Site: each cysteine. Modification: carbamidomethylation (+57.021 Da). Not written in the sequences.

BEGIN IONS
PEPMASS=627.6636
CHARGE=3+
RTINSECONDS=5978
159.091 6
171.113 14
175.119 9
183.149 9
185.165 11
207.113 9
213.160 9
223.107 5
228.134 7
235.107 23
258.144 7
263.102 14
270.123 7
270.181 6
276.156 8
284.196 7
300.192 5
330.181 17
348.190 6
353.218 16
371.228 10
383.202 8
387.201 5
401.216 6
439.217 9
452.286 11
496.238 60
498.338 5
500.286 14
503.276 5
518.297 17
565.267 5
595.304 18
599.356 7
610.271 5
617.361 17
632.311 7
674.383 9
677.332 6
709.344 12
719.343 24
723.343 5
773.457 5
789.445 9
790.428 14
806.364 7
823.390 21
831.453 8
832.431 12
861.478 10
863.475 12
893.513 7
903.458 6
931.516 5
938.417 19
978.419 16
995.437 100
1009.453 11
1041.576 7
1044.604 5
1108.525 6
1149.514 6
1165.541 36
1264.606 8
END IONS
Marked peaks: [(995.437, "y9"), (496.238, "y4"), (1165.541, "y11"), (235.107, "b2"), (823.390, "y7"), (938.417, "y8"), (595.304, "y5"), (518.297, "b5"), (617.361, "b6"), (330.181, "b3-H2O"), (978.419, "y9-NH3"), (500.286, "b5-H2O"), (171.113, "internal VA"), (709.344, "y6"), (185.165, "internal LV-CO"), (371.228, "internal SLVA"), (213.160, "internal LV"), (439.217, "y3"), (207.113, "a2"), (276.156, "y2"), (1264.606, "y12"), (806.364, "y7-NH3"), (599.356, "b6-H2O"), (284.196, "internal LVA"), (258.144, "y2-H2O"), (228.134, "internal GLG"), (348.190, "b3"), (270.181, "internal VAV"), (1108.525, "y10"), (300.192, "internal SLV"), (773.457, "b8")]
Leading candidate: FSLVAVVGLGDNNVGYEK [almost certain, 99%]
Modifications: none | Calculated monoisotopic mass: 1879.9680 Da | Bond coverage: 14 of 17 | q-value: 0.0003 | From protein: Cytosol aminopeptidase (g.22067, A0A1B6F8M8) | Location: 113-130 | Observed mass: 1879.969 Da

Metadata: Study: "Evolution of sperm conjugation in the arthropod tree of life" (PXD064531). Experimental condition: organism: Cuerna striata; material: spermatostyles (pooled from several males); extract: SDS-PAGE gel slice, in-gel tryptic digest; fraction: gel slice 4. The digest was prepared with trypsin. Acquired on Orbitrap Fusion Lumos.